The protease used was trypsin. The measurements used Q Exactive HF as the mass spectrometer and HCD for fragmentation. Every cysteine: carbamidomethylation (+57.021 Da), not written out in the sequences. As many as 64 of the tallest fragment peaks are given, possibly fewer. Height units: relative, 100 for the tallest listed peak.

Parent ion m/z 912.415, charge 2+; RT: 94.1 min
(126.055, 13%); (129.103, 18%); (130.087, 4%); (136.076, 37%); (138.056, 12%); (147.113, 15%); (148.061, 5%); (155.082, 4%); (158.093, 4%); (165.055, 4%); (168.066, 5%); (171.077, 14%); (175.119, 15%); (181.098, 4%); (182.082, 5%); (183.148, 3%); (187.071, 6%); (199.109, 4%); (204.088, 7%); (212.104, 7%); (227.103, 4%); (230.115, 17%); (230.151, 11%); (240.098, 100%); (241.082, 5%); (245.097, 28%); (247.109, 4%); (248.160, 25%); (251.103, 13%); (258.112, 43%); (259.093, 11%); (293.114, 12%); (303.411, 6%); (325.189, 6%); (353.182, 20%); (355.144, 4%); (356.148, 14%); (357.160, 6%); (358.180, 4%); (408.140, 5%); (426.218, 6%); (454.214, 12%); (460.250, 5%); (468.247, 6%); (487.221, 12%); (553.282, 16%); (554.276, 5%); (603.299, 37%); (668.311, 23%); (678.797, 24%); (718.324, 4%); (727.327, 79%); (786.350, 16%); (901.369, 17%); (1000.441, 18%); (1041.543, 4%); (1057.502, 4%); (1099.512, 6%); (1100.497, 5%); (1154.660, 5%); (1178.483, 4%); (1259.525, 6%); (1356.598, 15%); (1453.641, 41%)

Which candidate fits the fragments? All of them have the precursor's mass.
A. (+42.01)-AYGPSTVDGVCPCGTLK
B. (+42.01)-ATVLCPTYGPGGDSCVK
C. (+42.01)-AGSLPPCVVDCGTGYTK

Candidate C. In terms of matched b and y ions, the counts are 1 for A, 1 for B and 14 for C.

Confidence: 99%
Explained peaks: 240.098 b3-H2O | 727.327 y13 2+ | 258.112 b3 | 1453.641 y13 | 136.076 imm Y | 248.160 y2 | 678.797 y12 2+ | 668.311 int PPCVVD | 353.182 b4-H2O | 1000.441 y9 | 129.103 y1-H2O | 230.115 a3 | 901.369 y8 | 553.282 int PPCVV | 786.350 y7 | 1356.598 b13 | 147.113 y1 | 171.077 b2 | 454.214 int PPCV | 230.151 y2-H2O | 1259.525 y11 | 1099.512 y10 | 468.247 b5 | 357.160 int PCV | 718.324 y13-H2O 2+ | 130.087 y1-NH3 | 355.144 int PPC